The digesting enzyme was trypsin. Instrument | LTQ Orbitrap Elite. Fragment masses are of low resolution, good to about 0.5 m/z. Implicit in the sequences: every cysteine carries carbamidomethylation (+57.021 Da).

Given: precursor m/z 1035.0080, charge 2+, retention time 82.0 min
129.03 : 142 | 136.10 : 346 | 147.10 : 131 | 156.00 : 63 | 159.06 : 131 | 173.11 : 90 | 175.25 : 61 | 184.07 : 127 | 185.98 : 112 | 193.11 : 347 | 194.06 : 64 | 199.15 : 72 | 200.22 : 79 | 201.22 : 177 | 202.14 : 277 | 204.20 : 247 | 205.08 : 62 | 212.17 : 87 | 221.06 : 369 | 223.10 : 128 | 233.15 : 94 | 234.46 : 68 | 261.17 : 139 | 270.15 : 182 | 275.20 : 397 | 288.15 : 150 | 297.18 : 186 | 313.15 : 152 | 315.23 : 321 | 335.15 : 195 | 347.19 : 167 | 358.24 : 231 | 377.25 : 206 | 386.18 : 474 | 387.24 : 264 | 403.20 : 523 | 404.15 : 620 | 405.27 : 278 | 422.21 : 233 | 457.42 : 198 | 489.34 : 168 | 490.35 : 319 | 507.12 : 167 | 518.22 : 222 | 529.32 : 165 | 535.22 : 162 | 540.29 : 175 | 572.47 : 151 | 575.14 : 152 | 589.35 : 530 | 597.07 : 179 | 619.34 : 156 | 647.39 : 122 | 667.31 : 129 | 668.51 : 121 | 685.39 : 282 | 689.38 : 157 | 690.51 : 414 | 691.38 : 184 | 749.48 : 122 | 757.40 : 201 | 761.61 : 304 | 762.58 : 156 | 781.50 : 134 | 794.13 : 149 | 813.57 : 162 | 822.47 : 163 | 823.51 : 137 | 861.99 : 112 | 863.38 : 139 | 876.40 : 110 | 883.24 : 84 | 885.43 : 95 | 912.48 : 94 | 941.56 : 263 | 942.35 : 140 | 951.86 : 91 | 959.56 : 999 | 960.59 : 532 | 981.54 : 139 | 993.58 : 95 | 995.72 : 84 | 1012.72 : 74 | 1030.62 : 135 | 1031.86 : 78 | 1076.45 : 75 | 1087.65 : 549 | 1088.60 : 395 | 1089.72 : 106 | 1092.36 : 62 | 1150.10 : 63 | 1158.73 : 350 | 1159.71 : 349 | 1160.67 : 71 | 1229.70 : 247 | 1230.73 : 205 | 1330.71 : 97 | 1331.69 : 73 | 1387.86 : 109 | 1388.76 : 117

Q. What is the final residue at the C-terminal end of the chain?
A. Lysine [K].

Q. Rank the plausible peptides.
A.
1. GYNSLFGTAAGAPTATWQAGK (firm, 99%)

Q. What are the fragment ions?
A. [(136.10, "Imm-Y"), (147.10, "y_1"), (159.06, "Imm-W"), (193.11, "a_2"), (204.20, "y_2"), (221.06, "b_2"), (275.20, "y_3"), (335.15, "b_3"), (403.20, "y_4"), (404.15, "b_4-H2O"), (422.21, "b_4"), (518.22, "b_5-NH3"), (535.22, "b_5"), (589.35, "y_5"), (690.51, "y_6"), (691.38, "y_6+i"), (761.61, "y_7"), (762.58, "y_7+i"), (822.47, "b_8-H2O"), (941.56, "y_9-H2O"), (959.56, "y_9"), (960.59, "y_9+i"), (1012.72, "y_10-H2O"), (1030.62, "y_10"), (1087.65, "y_11"), (1088.60, "y_11+i"), (1158.73, "y_12"), (1229.70, "y_13"), (1230.73, "y_13+i"), (1330.71, "y_14"), (1331.69, "y_14+i"), (1387.86, "y_15"), (1388.76, "y_15+i")]

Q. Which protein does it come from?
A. Spore coat protein SP96 (FOXG_16838, A0A0J9WAJ3), residues 60 to 80.

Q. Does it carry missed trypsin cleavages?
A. No site was missed.